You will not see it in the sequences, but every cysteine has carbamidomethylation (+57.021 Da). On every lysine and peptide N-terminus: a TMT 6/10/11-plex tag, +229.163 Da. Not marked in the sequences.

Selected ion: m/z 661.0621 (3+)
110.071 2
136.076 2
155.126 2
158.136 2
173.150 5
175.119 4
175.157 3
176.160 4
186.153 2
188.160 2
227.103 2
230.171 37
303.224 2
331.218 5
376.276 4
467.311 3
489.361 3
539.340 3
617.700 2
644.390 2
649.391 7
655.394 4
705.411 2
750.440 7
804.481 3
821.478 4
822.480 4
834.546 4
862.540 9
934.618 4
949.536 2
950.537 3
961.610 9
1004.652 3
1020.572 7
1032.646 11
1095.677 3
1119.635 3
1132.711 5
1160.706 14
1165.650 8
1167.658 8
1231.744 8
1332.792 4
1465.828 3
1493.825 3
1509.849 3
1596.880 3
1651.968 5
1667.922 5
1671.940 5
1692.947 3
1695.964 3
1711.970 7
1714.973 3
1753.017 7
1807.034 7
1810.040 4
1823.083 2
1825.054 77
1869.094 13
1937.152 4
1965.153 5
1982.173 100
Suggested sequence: TSSKVAQATCKL, 0.99
Formula: C77[13C]12H156N19[15N]3O25S | Mass error: -0.1 ppm | Explained intensity: 30% | Backbone bonds with an ion: 8 of 11 | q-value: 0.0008 | Neutral mass: 1980.164 Da | Order not fixed by the main ion series: S2-K4, K11-L12
Fragment assignments:
110.071 2 n/a
136.076 2 n/a
155.126 2 n/a
158.136 2 n/a
173.150 5 n/a
175.119 4 n/a
175.157 3 n/a
176.160 4 n/a
186.153 2 n/a
188.160 2 n/a
227.103 2 n/a
230.171 37 whole tag
303.224 2 a1
331.218 5 b1
376.276 4 n/a
467.311 3 n/a
489.361 3 y2
539.340 3 n/a
617.700 2 n/a
644.390 2 n/a
649.391 7 y3
655.394 4 precursor-NH3³⁺
705.411 2 n/a
750.440 7 y4
804.481 3 n/a
821.478 4 y5
822.480 4 n/a
834.546 4 a4
862.540 9 b4
934.618 4 n/a
949.536 2 y6
950.537 3 n/a
961.610 9 b5
1004.652 3 a6
1020.572 7 y7
1032.646 11 b6
1095.677 3 n/a
1119.635 3 y8
1132.711 5 a7
1160.706 14 b7
1165.650 8 n/a
1167.658 8 n/a
1231.744 8 b8
1332.792 4 b9
1465.828 3 n/a
1493.825 3 n/a
1509.849 3 n/a
1596.880 3 n/a
1651.968 5 n/a
1667.922 5 n/a
1671.940 5 n/a
1692.947 3 n/a
1695.964 3 n/a
1711.970 7 n/a
1714.973 3 n/a
1753.017 7 n/a
1807.034 7 n/a
1810.040 4 n/a
1823.083 2 n/a
1825.054 77 n/a
1869.094 13 n/a
1937.152 4 n/a
1965.153 5 n/a
1982.173 100 n/a

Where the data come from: Species sampled: Homo sapiens. The sample: strain: iPSC line with NKX2-1 GFP and SFTPC tdTomato reporters; material: iPSC-derived alveolar epithelial type 2 cells; genotype: doxycycline-inducible KRAS G12D in AAVS1; extract: whole proteome; tmt mix: doxycycline vs vehicle. The digesting enzyme was trypsin. The peptides were measured on Q Exactive HF-X. Processing: isotope clusters collapsed and converted to charge 1; other peaks left as measured.